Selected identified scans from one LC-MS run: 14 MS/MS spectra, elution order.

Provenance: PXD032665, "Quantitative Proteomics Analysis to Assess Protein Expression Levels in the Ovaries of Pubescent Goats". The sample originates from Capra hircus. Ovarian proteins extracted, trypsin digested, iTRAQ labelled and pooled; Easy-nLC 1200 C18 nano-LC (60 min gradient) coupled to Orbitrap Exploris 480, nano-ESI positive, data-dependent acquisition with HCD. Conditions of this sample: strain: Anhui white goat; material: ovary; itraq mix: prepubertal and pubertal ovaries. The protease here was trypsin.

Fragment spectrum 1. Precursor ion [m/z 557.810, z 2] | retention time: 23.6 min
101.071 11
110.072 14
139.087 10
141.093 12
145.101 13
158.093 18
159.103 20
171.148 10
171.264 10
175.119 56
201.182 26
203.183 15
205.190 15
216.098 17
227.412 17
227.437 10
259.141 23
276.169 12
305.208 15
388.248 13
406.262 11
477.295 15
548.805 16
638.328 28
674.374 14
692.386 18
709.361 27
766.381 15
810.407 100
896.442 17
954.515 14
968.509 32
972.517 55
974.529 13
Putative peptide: [iTRAQ8plex]-TASQFTR
Reliability: 0.95
Alternatives: none in contention
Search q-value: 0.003
Protein match: G protein-coupled receptor associated sorting protein 2 (GPRASP2, A0A452DTI1)
Observed mass: 1113.605 Da
Order not shown by the fragments: S3-Q4
Matched peaks: 101.071 -> Imm-Q | 158.093 -> y(1)-NH3 | 175.119 -> y(1) | 259.141 -> y(2)-NH3 | 276.169 -> y(2) | 406.262 -> b(1) | 477.295 -> b(2) | 548.805 -> parent-H2O^2+ | 638.328 -> y(5) | 674.374 -> b(4)-H2O | 692.386 -> b(4) | 709.361 -> y(6)

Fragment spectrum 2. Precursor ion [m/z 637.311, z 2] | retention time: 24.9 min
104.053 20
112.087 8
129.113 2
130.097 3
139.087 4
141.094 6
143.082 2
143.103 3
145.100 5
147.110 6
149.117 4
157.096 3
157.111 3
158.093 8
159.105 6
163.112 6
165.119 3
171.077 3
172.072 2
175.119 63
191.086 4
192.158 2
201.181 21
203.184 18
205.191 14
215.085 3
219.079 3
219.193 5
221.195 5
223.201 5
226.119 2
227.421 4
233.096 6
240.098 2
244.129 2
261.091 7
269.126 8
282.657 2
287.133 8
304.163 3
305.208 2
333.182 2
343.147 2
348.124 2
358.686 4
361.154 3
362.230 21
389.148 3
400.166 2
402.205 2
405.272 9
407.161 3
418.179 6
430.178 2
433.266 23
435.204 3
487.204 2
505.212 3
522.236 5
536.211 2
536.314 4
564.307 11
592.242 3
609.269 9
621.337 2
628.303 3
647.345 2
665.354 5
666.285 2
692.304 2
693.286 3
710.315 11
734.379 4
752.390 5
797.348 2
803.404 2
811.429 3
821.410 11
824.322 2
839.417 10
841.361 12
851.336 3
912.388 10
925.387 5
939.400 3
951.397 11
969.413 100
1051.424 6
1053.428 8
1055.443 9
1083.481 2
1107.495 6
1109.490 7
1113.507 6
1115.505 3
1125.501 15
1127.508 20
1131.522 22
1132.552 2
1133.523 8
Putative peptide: [iTRAQ8plex]-GAMTSSMER
Reliability: 0.99
Alternatives: none in contention
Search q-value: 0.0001
Observed mass: 1272.607 Da
Order not shown by the fragments: none
Matched peaks: 104.053 -> Imm-M | 112.087 -> Imm-R-NH3 | 129.113 -> Imm-R | 158.093 -> y(1)-NH3 | 175.119 -> y(1) | 287.133 -> y(2)-NH3 | 304.163 -> y(2) | 348.124 -> int. SME | 362.230 -> b(1) | 405.272 -> a(2) | 407.161 -> int. MTSS | 418.179 -> y(3)-NH3 | 433.266 -> b(2) | 435.204 -> y(3) | 505.212 -> y(4)-NH3 | 522.236 -> y(4) | 536.314 -> a(3) | 564.307 -> b(3) | 592.242 -> y(5)-NH3 | 609.269 -> y(5) | 628.303 -> parent-H2O^2+ | 647.345 -> b(4)-H2O | 665.354 -> b(4) | 692.304 -> y(6)-H2O | 693.286 -> y(6)-NH3 | 710.315 -> y(6) | 734.379 -> b(5)-H2O | 752.390 -> b(5) | 811.429 -> a(6) | 821.410 -> b(6)-H2O | 824.322 -> y(7)-NH3 | 839.417 -> b(6) | 841.361 -> y(7) | 912.388 -> y(8)

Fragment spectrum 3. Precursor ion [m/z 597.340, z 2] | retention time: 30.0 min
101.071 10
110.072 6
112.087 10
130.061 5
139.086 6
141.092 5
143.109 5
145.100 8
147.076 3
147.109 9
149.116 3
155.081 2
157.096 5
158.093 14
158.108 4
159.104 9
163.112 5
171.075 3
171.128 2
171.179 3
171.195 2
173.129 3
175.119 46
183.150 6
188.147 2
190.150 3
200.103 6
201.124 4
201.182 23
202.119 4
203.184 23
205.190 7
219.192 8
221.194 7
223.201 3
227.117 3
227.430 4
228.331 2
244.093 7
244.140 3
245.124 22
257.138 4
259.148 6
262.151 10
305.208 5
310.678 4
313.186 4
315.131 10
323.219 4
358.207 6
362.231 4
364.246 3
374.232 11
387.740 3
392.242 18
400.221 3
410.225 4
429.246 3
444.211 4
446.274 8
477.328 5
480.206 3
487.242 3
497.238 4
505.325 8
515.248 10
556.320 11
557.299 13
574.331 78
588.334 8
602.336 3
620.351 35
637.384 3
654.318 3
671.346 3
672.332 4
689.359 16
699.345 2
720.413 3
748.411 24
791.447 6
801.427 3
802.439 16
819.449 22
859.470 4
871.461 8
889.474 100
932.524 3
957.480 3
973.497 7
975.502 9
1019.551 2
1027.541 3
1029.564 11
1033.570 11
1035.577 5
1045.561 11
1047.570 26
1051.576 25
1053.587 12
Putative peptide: [iTRAQ8plex]-SLDQAISR
Reliability: 0.99
Alternatives: none in contention
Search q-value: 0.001
Observed mass: 1192.665 Da
Order not shown by the fragments: none
Matched peaks: 101.071 -> Imm-Q | 112.087 -> Imm-R-NH3 | 158.093 -> y(1)-NH3 | 173.129 -> int. IS-CO | 175.119 -> y(1) | 200.103 -> int. QA | 201.124 -> int. IS | 244.093 -> int. DQ | 244.140 -> y(2)-H2O | 245.124 -> y(2)-NH3 | 262.151 -> y(2) | 313.186 -> int. QAI | 315.131 -> int. DQA | 358.207 -> y(3)-NH3 | 364.246 -> a(1) | 392.242 -> b(1) | 429.246 -> y(4)-NH3 | 446.274 -> y(4) | 477.328 -> a(2) | 505.325 -> b(2) | 556.320 -> y(5)-H2O | 557.299 -> y(5)-NH3 | 574.331 -> y(5) | 588.334 -> parent-H2O^2+ | 602.336 -> b(3)-H2O | 620.351 -> b(3) | 671.346 -> y(6)-H2O | 672.332 -> y(6)-NH3 | 689.359 -> y(6) | 720.413 -> a(4) | 748.411 -> b(4) | 801.427 -> b(5)-H2O | 802.439 -> y(7) | 819.449 -> b(5) | 932.524 -> b(6) | 1019.551 -> b(7)

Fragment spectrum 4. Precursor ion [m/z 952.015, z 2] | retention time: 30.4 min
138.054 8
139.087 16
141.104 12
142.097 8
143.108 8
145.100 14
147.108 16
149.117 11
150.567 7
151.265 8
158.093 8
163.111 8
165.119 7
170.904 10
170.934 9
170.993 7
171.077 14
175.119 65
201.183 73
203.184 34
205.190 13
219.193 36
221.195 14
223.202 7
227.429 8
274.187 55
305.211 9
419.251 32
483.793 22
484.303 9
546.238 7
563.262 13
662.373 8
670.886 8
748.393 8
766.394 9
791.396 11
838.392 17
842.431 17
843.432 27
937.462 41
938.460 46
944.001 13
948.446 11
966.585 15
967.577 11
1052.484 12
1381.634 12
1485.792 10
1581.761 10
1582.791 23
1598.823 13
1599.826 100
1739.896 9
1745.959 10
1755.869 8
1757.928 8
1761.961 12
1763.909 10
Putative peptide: [iTRAQ8plex]-NK[iTRAQ8plex]DVFQC[Carbamidomethyl]EVR
Reliability: 0.99
Alternatives: none in contention
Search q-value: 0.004
Observed mass: 1902.015 Da
Order not shown by the fragments: F5-Q6, C7-E8
Matched peaks: 158.093 -> y(1)-NH3 | 175.119 -> y(1) | 274.187 -> y(2) | 305.211 -> whole tag | 419.251 -> b(1) | 546.238 -> y(4)-NH3 | 563.262 -> y(4) | 662.373 -> b(6)-NH3^2+ | 670.886 -> b(6)^2+ | 838.392 -> y(6) | 937.462 -> y(7) | 938.460 -> y(7) isotope | 966.585 -> b(3) | 1052.484 -> y(8)

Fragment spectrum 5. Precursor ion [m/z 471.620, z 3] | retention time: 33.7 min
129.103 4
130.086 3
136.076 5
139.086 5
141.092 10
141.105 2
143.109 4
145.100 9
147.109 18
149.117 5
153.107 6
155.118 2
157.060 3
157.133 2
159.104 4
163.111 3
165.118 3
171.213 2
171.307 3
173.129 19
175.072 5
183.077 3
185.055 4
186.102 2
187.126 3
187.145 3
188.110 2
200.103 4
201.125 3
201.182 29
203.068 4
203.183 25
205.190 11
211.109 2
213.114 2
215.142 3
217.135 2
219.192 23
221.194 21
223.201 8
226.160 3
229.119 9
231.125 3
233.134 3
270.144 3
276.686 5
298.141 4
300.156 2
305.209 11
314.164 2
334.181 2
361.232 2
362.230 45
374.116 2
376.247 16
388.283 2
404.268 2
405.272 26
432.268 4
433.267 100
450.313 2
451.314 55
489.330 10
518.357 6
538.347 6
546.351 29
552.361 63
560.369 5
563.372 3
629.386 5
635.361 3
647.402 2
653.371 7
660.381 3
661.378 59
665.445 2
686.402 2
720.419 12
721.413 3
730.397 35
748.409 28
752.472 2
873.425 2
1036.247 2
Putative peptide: [iTRAQ8plex]-GALDSITK[iTRAQ8plex]
Reliability: 0.99
Alternatives: none in contention
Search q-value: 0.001
Protein match: Laminin subunit beta-1 (LAMB1, A0A452G4X2)
Observed mass: 1411.838 Da
Order not shown by the fragments: none
Matched peaks: 226.160 -> y(1)^2+ | 229.119 -> int. LD | 276.686 -> y(2)^2+ | 305.209 -> whole tag | 362.230 -> b(1) | 405.272 -> a(2) | 433.267 -> b(2) | 451.314 -> y(1) | 518.357 -> a(3) | 546.351 -> b(3) | 552.361 -> y(2) | 661.378 -> b(4) | 665.445 -> y(3) | 730.397 -> b(5)-H2O | 748.409 -> b(5) | 752.472 -> y(4)

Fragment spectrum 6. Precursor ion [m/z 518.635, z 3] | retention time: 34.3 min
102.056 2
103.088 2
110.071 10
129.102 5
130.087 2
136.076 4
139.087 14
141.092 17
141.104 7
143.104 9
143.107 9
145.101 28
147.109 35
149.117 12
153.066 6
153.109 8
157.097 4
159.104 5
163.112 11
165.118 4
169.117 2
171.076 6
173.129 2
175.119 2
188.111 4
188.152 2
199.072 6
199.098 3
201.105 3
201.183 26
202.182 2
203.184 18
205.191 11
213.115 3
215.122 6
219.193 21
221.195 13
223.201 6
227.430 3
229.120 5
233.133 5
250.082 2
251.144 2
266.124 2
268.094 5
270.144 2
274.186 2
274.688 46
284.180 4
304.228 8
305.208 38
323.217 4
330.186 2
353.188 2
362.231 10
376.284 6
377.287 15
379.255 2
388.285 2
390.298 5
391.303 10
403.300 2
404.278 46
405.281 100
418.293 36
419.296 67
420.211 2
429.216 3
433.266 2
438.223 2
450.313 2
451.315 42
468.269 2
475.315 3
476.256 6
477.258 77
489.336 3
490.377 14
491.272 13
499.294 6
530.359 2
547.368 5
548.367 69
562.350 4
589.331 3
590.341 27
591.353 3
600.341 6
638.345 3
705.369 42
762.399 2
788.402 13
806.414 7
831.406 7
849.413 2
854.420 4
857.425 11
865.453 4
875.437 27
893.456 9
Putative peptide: [iTRAQ8plex]-GDLDTSIPK[iTRAQ8plex]
Reliability: 0.99
Alternatives: none in contention
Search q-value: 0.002
Observed mass: 1552.883 Da
Order not shown by the fragments: S6-I7
Matched peaks: 274.688 -> y(2)^2+ | 362.231 -> b(1) | 451.315 -> y(1) | 477.258 -> b(2) | 530.359 -> y(2)-H2O | 548.367 -> y(2) | 562.350 -> a(3) | 590.341 -> b(3) | 705.369 -> b(4) | 788.402 -> b(5)-H2O | 806.414 -> b(5) | 875.437 -> b(6)-H2O

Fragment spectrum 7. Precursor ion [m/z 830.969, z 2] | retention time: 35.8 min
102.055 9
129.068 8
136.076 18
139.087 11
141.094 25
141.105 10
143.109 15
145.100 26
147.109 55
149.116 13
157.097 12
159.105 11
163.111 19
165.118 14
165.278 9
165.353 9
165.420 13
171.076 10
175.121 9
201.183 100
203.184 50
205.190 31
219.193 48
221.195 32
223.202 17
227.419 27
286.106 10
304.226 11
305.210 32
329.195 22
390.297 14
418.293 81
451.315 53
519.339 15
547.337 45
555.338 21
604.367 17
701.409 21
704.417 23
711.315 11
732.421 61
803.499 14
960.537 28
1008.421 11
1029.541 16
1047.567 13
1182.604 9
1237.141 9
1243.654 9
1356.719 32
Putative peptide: [iTRAQ8plex]-LEGQVESYK[iTRAQ8plex]
Reliability: 0.99
Alternatives: none in contention
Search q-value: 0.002
Observed mass: 1659.923 Da
Order not shown by the fragments: V5-E6
Matched peaks: 102.055 -> Imm-E | 136.076 -> Imm-Y | 390.297 -> a(1) | 418.293 -> b(1) | 451.315 -> y(1) | 519.339 -> a(2) | 547.337 -> b(2) | 604.367 -> b(3) | 701.409 -> y(3) | 732.421 -> b(4) | 960.537 -> b(6) | 1029.541 -> b(7)-H2O | 1047.567 -> b(7) | 1243.654 -> y(8)

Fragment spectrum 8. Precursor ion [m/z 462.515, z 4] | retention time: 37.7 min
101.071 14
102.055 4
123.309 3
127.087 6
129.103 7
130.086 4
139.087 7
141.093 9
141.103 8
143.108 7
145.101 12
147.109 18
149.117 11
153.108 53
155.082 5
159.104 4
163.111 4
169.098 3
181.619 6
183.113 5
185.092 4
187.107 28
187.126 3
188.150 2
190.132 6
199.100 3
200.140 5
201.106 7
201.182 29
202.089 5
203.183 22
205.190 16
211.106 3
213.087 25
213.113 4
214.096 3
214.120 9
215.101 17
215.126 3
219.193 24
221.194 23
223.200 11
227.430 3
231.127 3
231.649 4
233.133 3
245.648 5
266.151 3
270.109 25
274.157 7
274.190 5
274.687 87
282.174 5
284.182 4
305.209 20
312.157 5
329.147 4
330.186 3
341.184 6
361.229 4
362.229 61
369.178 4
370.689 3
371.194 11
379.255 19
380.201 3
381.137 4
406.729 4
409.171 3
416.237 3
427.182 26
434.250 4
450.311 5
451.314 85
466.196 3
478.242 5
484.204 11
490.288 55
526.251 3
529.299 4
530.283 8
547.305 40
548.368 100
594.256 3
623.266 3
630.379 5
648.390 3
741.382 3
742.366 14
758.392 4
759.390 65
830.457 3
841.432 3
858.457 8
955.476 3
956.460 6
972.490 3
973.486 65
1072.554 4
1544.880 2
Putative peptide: [iTRAQ8plex]-GQGPDVDVNLPK[iTRAQ8plex]
Reliability: 0.99
Alternatives: none in contention
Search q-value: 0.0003
Protein match: AHNAK nucleoprotein (AHNAK, A0A452EQJ4)
Observed mass: 1846.031 Da
Order not shown by the fragments: P4-D5, N9-L10
Matched peaks: 101.071 -> Imm-Q | 127.087 -> int. GP-CO | 155.082 -> int. GP | 185.092 -> int. PD-CO | 187.107 -> int. DV-CO | 213.087 -> int. PD | 215.101 -> int. DV | 270.109 -> int. GPD | 274.687 -> y(2)^2+ | 305.209 -> whole tag | 362.229 -> b(1) | 427.182 -> int. PDVD | 451.314 -> y(1) | 490.288 -> b(2) | 526.251 -> int. PDVDV | 529.299 -> b(3)-H2O | 530.283 -> b(3)-NH3 | 547.305 -> b(3) | 548.368 -> y(2) | 741.382 -> b(5)-H2O | 742.366 -> b(5)-NH3 | 759.390 -> b(5) | 830.457 -> a(6) | 841.432 -> b(6)-NH3 | 858.457 -> b(6) | 955.476 -> b(7)-H2O | 956.460 -> b(7)-NH3 | 973.486 -> b(7) | 1072.554 -> b(8)

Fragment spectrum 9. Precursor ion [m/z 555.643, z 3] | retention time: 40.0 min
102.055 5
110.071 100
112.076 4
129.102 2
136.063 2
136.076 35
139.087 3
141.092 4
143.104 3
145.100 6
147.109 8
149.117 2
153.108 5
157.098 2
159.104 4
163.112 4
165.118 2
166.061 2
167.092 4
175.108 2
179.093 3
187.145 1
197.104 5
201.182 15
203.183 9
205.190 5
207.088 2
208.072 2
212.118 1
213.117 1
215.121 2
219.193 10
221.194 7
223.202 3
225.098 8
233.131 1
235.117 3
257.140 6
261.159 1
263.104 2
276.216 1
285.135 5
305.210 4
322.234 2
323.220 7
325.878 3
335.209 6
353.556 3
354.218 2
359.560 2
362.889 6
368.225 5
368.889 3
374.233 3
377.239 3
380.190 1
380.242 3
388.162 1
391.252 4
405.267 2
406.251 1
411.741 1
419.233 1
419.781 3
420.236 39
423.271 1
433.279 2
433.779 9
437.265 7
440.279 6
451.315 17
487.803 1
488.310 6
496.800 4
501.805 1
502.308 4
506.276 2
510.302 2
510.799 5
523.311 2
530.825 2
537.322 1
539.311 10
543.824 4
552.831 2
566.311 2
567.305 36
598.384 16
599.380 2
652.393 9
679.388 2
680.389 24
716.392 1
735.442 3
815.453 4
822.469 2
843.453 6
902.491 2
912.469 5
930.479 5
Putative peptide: [iTRAQ8plex]-DFLYSHFK[iTRAQ8plex]
Reliability: 0.99
Alternatives: none in contention
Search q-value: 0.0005
Observed mass: 1663.907 Da
Order not shown by the fragments: none
Matched peaks: 110.071 -> Imm-H | 136.076 -> Imm-Y | 197.104 -> int. SH-CO | 207.088 -> int. SH-H2O | 225.098 -> int. SH | 257.140 -> int. HF-CO | 261.159 -> int. FL | 285.135 -> int. HF | 305.210 -> whole tag | 368.225 -> y(3)^2+ | 388.162 -> int. YSH | 411.741 -> y(4)^2+ | 420.236 -> b(1) | 451.315 -> y(1) | 539.311 -> a(2) | 567.305 -> b(2) | 598.384 -> y(2) | 652.393 -> a(3) | 680.389 -> b(3) | 735.442 -> y(3) | 815.453 -> a(4) | 822.469 -> y(4) | 843.453 -> b(4) | 902.491 -> a(5) | 912.469 -> b(5)-H2O | 930.479 -> b(5)

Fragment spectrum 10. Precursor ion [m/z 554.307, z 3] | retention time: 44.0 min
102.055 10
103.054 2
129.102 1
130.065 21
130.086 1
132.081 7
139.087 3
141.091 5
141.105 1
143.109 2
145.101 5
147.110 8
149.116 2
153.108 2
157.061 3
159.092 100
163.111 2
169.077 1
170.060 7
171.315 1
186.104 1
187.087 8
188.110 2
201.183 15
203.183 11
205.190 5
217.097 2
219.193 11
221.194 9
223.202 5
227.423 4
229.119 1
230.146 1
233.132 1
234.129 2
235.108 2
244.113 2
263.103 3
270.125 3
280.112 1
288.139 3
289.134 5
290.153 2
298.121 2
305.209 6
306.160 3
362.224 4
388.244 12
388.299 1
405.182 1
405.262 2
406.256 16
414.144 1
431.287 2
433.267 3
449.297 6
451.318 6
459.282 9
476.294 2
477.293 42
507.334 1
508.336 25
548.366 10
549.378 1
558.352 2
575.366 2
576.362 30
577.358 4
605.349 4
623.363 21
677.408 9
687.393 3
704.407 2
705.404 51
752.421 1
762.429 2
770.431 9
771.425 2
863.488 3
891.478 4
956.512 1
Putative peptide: [iTRAQ8plex]-TAVEWFDGK[iTRAQ8plex]
Reliability: 0.99
Alternatives: none in contention
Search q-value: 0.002
Protein match: RNA-binding protein EWS (EWSR1, A0A8C2PJN6)
Observed mass: 1659.899 Da
Order not shown by the fragments: none
Matched peaks: 102.055 -> Imm-E | 159.092 -> Imm-W | 229.119 -> int. VE | 235.108 -> int. FD-CO | 263.103 -> int. FD | 305.209 -> whole tag | 406.256 -> b(1) | 449.297 -> a(2) | 451.318 -> y(1) | 459.282 -> b(2)-H2O | 477.293 -> b(2) | 508.336 -> y(2) | 548.366 -> a(3) | 558.352 -> b(3)-H2O | 576.362 -> b(3) | 605.349 -> y(3)-H2O | 623.363 -> y(3) | 677.408 -> a(4) | 687.393 -> b(4)-H2O | 705.404 -> b(4) | 752.421 -> y(4)-H2O | 770.431 -> y(4) | 863.488 -> a(5) | 891.478 -> b(5) | 956.512 -> y(5)

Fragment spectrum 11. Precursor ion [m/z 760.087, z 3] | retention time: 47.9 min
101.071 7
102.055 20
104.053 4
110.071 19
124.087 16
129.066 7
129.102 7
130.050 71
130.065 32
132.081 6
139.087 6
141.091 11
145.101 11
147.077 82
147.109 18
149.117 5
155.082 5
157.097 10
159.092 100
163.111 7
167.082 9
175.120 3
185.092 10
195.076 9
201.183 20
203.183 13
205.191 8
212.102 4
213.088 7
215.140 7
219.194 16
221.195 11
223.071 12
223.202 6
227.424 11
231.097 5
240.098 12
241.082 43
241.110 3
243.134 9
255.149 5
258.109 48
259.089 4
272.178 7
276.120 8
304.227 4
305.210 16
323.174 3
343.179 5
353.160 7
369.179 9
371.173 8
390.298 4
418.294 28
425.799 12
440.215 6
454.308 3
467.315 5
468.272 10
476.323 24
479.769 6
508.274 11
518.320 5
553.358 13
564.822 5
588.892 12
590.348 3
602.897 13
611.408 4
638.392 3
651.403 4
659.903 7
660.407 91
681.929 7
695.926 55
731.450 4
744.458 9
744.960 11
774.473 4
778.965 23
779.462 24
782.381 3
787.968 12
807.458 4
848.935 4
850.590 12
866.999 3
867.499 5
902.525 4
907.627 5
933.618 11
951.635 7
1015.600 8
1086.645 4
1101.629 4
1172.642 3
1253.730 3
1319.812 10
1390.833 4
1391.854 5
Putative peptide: [iTRAQ8plex]-LK[iTRAQ8plex]TPGVDAPSWLEEQ
Reliability: 0.99
Alternatives: none in contention
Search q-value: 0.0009
Protein match: ARF interacting protein 1 (ARFIP1, A0A8C2PJ84)
Observed mass: 2277.239 Da
Order not shown by the fragments: P4-G5, W11-E13
Matched peaks: 101.071 -> Imm-Q | 102.055 -> Imm-E | 129.066 -> y(1)-H2O | 129.102 -> int. GV-CO | 130.050 -> y(1)-NH3 | 147.077 -> y(1) | 155.082 -> int. PG | 157.097 -> int. GV | 159.092 -> Imm-W | 167.082 -> int. PS-H2O | 185.092 -> int. PS | 215.140 -> int. LE-CO | 243.134 -> int. LE | 258.109 -> y(2)-H2O | 259.089 -> y(2)-NH3 | 276.120 -> y(2) | 305.210 -> whole tag | 353.160 -> int. PSW-H2O | 371.173 -> int. PSW | 390.298 -> a(1) | 418.294 -> b(1) | 425.799 -> b(2)^2+ | 440.215 -> int. PGVDA | 467.315 -> b(3)-H2O^2+ | 476.323 -> b(3)^2+ | 553.358 -> b(5)^2+ | 602.897 -> b(6)^2+ | 651.403 -> b(7)-H2O^2+ | 660.407 -> b(7)^2+ | 695.926 -> b(8)^2+ | 744.458 -> b(9)^2+ | 744.960 -> b(9)^2+ isotope | 778.965 -> b(10)-H2O^2+ | 779.462 -> b(10)-NH3^2+ | 787.968 -> b(10)^2+ | 850.590 -> b(2) | 933.618 -> b(3)-H2O | 951.635 -> b(3) | 1319.812 -> b(7) | 1390.833 -> b(8)

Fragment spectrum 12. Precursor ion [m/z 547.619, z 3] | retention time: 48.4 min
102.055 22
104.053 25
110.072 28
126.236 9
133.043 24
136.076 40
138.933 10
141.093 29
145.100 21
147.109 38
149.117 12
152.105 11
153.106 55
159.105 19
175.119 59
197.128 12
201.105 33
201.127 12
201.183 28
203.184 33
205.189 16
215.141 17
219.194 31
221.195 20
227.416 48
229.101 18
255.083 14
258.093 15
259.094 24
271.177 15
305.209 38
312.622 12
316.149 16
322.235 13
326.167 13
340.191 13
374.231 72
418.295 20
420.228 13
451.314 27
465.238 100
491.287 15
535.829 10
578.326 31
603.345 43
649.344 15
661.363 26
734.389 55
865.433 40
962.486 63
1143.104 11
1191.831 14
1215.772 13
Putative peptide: [iTRAQ8plex]-C[Carbamidomethyl]LTPMMSEVIR
Reliability: 0.99
Alternatives: none in contention
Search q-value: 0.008
Observed mass: 1639.835 Da
Order not shown by the fragments: S7-I10
Matched peaks: 102.055 -> Imm-E | 104.053 -> Imm-M | 133.043 -> Imm-C(cam) | 175.119 -> y(1) | 271.177 -> y(2)-NH3 | 316.149 -> int. SEV | 465.238 -> b(1) | 578.326 -> b(2) | 603.345 -> y(5) | 661.363 -> b(3)-H2O | 734.389 -> y(6) | 865.433 -> y(7) | 962.486 -> y(8)

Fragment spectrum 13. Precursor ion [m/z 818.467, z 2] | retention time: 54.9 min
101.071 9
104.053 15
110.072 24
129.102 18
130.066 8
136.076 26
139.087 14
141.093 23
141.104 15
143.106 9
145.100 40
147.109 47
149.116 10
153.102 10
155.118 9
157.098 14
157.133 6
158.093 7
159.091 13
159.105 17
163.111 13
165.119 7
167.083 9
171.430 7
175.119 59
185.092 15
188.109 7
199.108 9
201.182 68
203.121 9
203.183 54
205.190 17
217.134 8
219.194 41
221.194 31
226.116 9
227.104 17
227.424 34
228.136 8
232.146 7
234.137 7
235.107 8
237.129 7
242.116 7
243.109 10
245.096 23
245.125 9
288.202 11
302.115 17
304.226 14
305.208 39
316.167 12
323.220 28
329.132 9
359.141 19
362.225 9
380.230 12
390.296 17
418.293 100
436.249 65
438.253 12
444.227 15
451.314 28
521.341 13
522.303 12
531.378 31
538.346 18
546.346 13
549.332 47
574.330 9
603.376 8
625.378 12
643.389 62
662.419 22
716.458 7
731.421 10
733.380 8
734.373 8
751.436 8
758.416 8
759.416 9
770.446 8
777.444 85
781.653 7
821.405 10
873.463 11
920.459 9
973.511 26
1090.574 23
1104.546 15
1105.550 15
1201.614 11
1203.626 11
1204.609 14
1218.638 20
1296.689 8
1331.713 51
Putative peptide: [iTRAQ8plex]-LQGLVSC[Carbamidomethyl]ITQGR
Reliability: 0.90
Alternatives: none in contention
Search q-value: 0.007
Protein match: Protein PML (PML, A0A8C2P6G4)
Observed mass: 1634.919 Da
Order not shown by the fragments: I8-G11
Matched peaks: 101.071 -> Imm-Q | 158.093 -> y(1)-NH3 | 175.119 -> y(1) | 390.296 -> a(1) | 418.293 -> b(1) | 444.227 -> y(4)-NH3 | 546.346 -> b(2) | 574.330 -> y(5) | 603.376 -> b(3) | 716.458 -> b(4) | 734.373 -> y(6) | 821.405 -> y(7) | 920.459 -> y(8) | 1090.574 -> y(10) | 1201.614 -> y(11)-NH3 | 1218.638 -> y(11)

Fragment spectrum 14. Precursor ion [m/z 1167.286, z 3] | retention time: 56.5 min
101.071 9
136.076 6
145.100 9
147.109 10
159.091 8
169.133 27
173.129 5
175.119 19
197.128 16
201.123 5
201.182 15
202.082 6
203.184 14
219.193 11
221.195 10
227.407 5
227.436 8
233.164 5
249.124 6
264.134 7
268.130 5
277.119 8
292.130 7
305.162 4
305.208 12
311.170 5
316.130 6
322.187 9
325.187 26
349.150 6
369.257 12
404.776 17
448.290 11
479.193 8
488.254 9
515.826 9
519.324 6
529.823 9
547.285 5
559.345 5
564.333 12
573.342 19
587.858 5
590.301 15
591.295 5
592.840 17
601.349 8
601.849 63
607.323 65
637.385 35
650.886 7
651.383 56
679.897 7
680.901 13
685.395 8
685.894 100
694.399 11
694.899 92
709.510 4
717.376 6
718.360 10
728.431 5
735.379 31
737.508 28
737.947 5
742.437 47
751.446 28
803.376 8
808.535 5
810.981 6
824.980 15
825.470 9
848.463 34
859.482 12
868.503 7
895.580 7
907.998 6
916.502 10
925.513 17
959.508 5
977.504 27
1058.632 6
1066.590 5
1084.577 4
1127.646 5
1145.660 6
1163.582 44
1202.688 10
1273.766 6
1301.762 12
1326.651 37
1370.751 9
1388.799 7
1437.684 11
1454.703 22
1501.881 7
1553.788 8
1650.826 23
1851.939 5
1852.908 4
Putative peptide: [iTRAQ8plex]-K[iTRAQ8plex]ASYSGVSLFSNPVQYWEIQPSTFR
Reliability: 0.99
Alternatives: none in contention
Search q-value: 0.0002
Protein match: Decorin (DCN, A0A452F311)
Observed mass: 3498.836 Da
Order not shown by the fragments: P21-T23
Matched peaks: 101.071 -> Imm-Q | 136.076 -> Imm-Y | 159.091 -> Imm-W | 169.133 -> int. PV-CO | 173.129 -> int. SL-CO | 175.119 -> y(1) | 197.128 -> int. PV | 201.123 -> int. SL | 202.082 -> int. SN | 249.124 -> int. TF | 264.134 -> int. QY-CO | 292.130 -> int. QY | 305.162 -> y(2)-NH3 | 311.170 -> int. NPV | 316.130 -> int. WE | 322.187 -> y(2) | 325.187 -> int. PVQ | 349.150 -> int. FSN | 369.257 -> b(1)^2+ | 404.776 -> b(2)^2+ | 448.290 -> b(3)^2+ | 479.193 -> int. YWE | 529.823 -> b(4)^2+ | 564.333 -> b(5)-H2O^2+ | 573.342 -> b(5)^2+ | 590.301 -> y(5)-NH3 | 592.840 -> b(6)-H2O^2+ | 601.849 -> b(6)^2+ | 607.323 -> y(5) | 651.383 -> b(7)^2+ | 685.894 -> b(8)-H2O^2+ | 694.899 -> b(8)^2+ | 709.510 -> a(1) | 717.376 -> y(6)-H2O | 718.360 -> y(6)-NH3 | 735.379 -> y(6) | 737.508 -> b(1) | 742.437 -> b(9)-H2O^2+ | 751.446 -> b(9)^2+ | 803.376 -> int. PVQYWE | 808.535 -> b(2) | 824.980 -> b(10)^2+ | 848.463 -> y(7) | 859.482 -> b(11)-H2O^2+ | 868.503 -> b(11)^2+ | 895.580 -> b(3) | 916.502 -> b(12)-H2O^2+ | 925.513 -> b(12)^2+ | 959.508 -> y(8)-H2O | 977.504 -> y(8) | 1058.632 -> b(4) | 1127.646 -> b(5)-H2O | 1145.660 -> b(5) | 1163.582 -> y(9) | 1202.688 -> b(6) | 1273.766 -> a(7) | 1301.762 -> b(7) | 1326.651 -> y(10) | 1388.799 -> b(8) | 1437.684 -> y(11)-NH3 | 1454.703 -> y(11) | 1501.881 -> b(9) | 1553.788 -> y(12) | 1650.826 -> y(13) | 1851.939 -> y(15)